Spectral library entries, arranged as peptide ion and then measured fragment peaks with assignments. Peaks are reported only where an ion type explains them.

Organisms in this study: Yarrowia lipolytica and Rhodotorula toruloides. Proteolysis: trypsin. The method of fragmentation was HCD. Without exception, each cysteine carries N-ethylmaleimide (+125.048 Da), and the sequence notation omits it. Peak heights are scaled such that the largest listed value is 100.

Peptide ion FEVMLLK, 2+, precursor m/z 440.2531
120.080 (int. 100) (immonium F)
129.101 (int. 6) (y1-H2O)
130.085 (int. 6) (y1-NH3)
147.112 (int. 12) (y1)
203.120 (int. 3) (internal VM-CO)
217.135 (int. 2) (internal ML-CO)
229.116 (int. 2) (internal EV)
231.114 (int. 11) (internal VM)
242.185 (int. 3) (y2-H2O)
245.130 (int. 3) (internal ML)
249.122 (int. 69) (a2)
260.195 (int. 18) (y2)
277.117 (int. 39) (b2)
342.147 (int. 2) (internal EVM-H2O)
344.199 (int. 17) (internal VML)
358.215 (int. 2) (internal MLL)
360.158 (int. 5) (internal EVM)
373.279 (int. 13) (y3)
376.185 (int. 5) (b3)
431.246 (int. 2) (parent-H2O++)
457.282 (int. 3) (internal VMLL)
473.242 (int. 4) (internal EVML)
504.320 (int. 19) (y4)
507.221 (int. 1) (b4)
603.388 (int. 84) (y5)
714.421 (int. 7) (y6-H2O)
732.430 (int. 47) (y6)
Probability: 99%

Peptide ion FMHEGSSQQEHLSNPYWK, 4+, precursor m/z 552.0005
110.071 (int. 32) (immonium H)
120.080 (int. 100) (immonium F)
129.102 (int. 13) (y1-H2O)
147.112 (int. 21) (y1)
159.091 (int. 43) (immonium W)
251.121 (int. 18) (a2)
267.108 (int. 15) (internal HE)
269.106 (int. 28) (internal MH)
297.157 (int. 85) (y4++)
333.192 (int. 57) (y2)
379.651 (int. 14) (b7-H2O++)
416.175 (int. 30) (b3)
452.685 (int. 12) (b8++)
496.255 (int. 28) (y3)
522.766 (int. 21) (y8++)
545.218 (int. 15) (b4)
547.745 (int. 41) (parent-NH3++++)
547.995 (int. 19) (parent-NH3++++ isotope)
578.279 (int. 12) (y9-H2O++)
587.288 (int. 12) (y9++)
593.308 (int. 80) (y4)
602.241 (int. 22) (b5)
642.311 (int. 41) (y10-H2O++)
642.806 (int. 60) (y10-NH3++)
642.961 (int. 36) (y16+++)
649.764 (int. 26) (b11++)
651.317 (int. 37) (y10++)
671.260 (int. 21) (b6-H2O)
686.643 (int. 47) (y17+++)
689.272 (int. 36) (b6)
706.832 (int. 58) (y11-NH3++)
715.344 (int. 18) (y11++)
740.817 (int. 24) (b13-H2O++)
749.825 (int. 31) (b13++)
758.298 (int. 22) (b7-H2O)
758.861 (int. 32) (y12++)
776.309 (int. 16) (b7)
794.380 (int. 41) (y6)
797.838 (int. 29) (b14-H2O++)
806.843 (int. 57) (b14++)
830.888 (int. 12) (y14++)
895.408 (int. 17) (y15++)
907.463 (int. 27) (y7)
1044.524 (int. 12) (y8)
Probability: 99%

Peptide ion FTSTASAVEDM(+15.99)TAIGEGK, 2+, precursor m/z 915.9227
120.080 (int. 23) (immonium F)
204.133 (int. 34) (y2)
221.127 (int. 23) (a2)
231.111 (int. 13) (b2-H2O)
249.122 (int. 24) (b2)
315.165 (int. 7) (y3-H2O)
318.144 (int. 15) (b3-H2O)
333.175 (int. 9) (y3)
336.155 (int. 5) (b3)
390.197 (int. 91) (y4)
419.192 (int. 17) (b4-H2O)
490.228 (int. 14) (b5-H2O)
503.281 (int. 41) (y5)
508.232 (int. 8) (b5)
574.318 (int. 18) (y6)
577.261 (int. 7) (b6-H2O)
595.268 (int. 5) (b6)
648.296 (int. 12) (b7-H2O)
666.307 (int. 6) (b7)
675.364 (int. 13) (y7)
747.368 (int. 9) (b8-H2O)
765.372 (int. 5) (b8)
782.863 (int. 8) (y16-H2O++)
822.396 (int. 14) (y8)
873.422 (int. 9) (y9-CH4SO)
937.428 (int. 38) (y9)
1002.472 (int. 35) (y10-CH4SO)
1048.455 (int. 9) (y10-H2O)
1066.469 (int. 100) (y10)
1101.536 (int. 27) (y11-CH4SO)
1165.537 (int. 84) (y11)
1172.579 (int. 15) (y12-CH4SO)
1236.574 (int. 54) (y12)
1259.608 (int. 30) (y13-CH4SO)
1305.594 (int. 12) (y13-H2O)
1323.605 (int. 95) (y13)
1394.642 (int. 35) (y14)
1495.677 (int. 10) (y15)
1582.724 (int. 18) (y16)
Probability: 99%

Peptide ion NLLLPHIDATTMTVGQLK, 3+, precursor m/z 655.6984
147.112 (int. 2) (y1)
199.180 (int. 2) (internal LL-CO)
200.139 (int. 66) (a2)
227.175 (int. 2) (internal LL)
228.134 (int. 21) (b2)
235.119 (int. 11) (internal PH)
251.150 (int. 2) (internal HI)
260.197 (int. 3) (y2)
324.191 (int. 1) (b3-NH3)
341.218 (int. 15) (b3)
348.203 (int. 4) (internal LPH)
388.720 (int. 2) (y7++)
445.277 (int. 14) (y4)
454.302 (int. 2) (b4)
461.287 (int. 4) (internal LLPH)
463.230 (int. 3) (internal PHID)
534.268 (int. 3) (internal PHIDA)
544.345 (int. 10) (y5)
586.327 (int. 2) (b11-H2O++)
635.313 (int. 2) (internal PHIDAT)
645.392 (int. 22) (y6)
649.694 (int. 2) (parent-H2O+++)
698.864 (int. 2) (y13-H2O++)
707.871 (int. 22) (y13++)
747.392 (int. 9) (y14-H2O++)
756.397 (int. 100) (y14++)
776.432 (int. 13) (y7)
803.935 (int. 4) (y15-H2O++)
812.939 (int. 29) (y15++)
860.475 (int. 5) (y16-H2O++)
869.480 (int. 69) (y16++)
877.479 (int. 9) (y8)
926.022 (int. 3) (y17++)
978.526 (int. 5) (y9)
987.558 (int. 2) (b9)
1049.558 (int. 6) (y10)
1070.594 (int. 2) (b10-H2O)
1088.606 (int. 2) (b10)
1164.588 (int. 19) (y11)
1171.645 (int. 3) (b11-H2O)
1172.630 (int. 2) (b11-NH3)
1189.652 (int. 3) (b11)
1277.672 (int. 14) (y12)
1414.729 (int. 3) (y13)
1511.781 (int. 2) (y14)
Probability: 99%

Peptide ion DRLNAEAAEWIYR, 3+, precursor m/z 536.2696
136.075 (int. 8) (immonium Y)
143.080 (int. 5) (internal AA)
159.090 (int. 27) (immonium W)
173.091 (int. 6) (internal AE-CO)
175.118 (int. 20) (y1)
201.086 (int. 14) (internal AE)
310.663 (int. 10) (y4-NH3++)
319.175 (int. 8) (y4++)
321.155 (int. 7) (y2-NH3)
338.181 (int. 42) (y2)
341.661 (int. 5) (b6-NH3++)
377.181 (int. 7) (b7-NH3++)
385.692 (int. 14) (b7++)
421.210 (int. 5) (b8++)
451.265 (int. 51) (y3)
499.260 (int. 13) (b4)
570.299 (int. 44) (b5)
637.345 (int. 100) (y4)
671.348 (int. 7) (a6)
699.342 (int. 80) (b6)
742.383 (int. 7) (a7)
748.377 (int. 6) (y5-H2O)
752.372 (int. 5) (b7-H2O)
766.388 (int. 75) (y5)
770.379 (int. 79) (b7)
813.424 (int. 6) (a8)
819.417 (int. 6) (y6-H2O)
837.427 (int. 44) (y6)
841.417 (int. 47) (b8)
908.462 (int. 39) (y7)
942.465 (int. 5) (a9)
970.457 (int. 43) (b9)
1156.531 (int. 7) (b10)
Probability: 99%